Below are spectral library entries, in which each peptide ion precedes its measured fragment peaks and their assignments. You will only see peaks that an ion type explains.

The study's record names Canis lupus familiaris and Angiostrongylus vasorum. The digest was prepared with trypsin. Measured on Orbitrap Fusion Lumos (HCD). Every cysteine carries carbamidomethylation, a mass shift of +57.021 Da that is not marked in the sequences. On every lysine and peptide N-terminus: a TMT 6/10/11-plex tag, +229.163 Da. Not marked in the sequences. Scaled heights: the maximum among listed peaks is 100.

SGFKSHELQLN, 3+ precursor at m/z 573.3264
101.071	6	imm(Q)
102.055	5	imm(E)
110.071	18	imm(H)
133.060	16	y1
214.154	4	internal-LQ-28
229.118	5	y2-17
230.170	12	cleaved tag
242.149	10	internal-LQ
246.144	9	y2
267.108	3	internal-HE
317.201	3	b1
356.192	3	y3-18
374.223	5	b2
439.778	27	b4^2
474.289	18	b5-18^2
483.294	78	b5^2
521.291	4	b3
551.823	78	b6^2
607.338	4	b7-18^2
616.344	100	b7^2
672.886	36	b8^2
736.915	19	b9^2
737.416	22	b9^2+i
Probability correct: 0.99

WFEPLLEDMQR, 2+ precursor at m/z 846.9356
120.080	24	imm(F)
175.118	46	y1
230.169	100	cleaved tag
416.248	33	b1
434.217	79	y3
563.316	24	b2
692.357	50	b3
902.497	27	b5
1001.506	88	y8
1259.642	28	b8
1277.617	38	y10
Probability correct: 0.99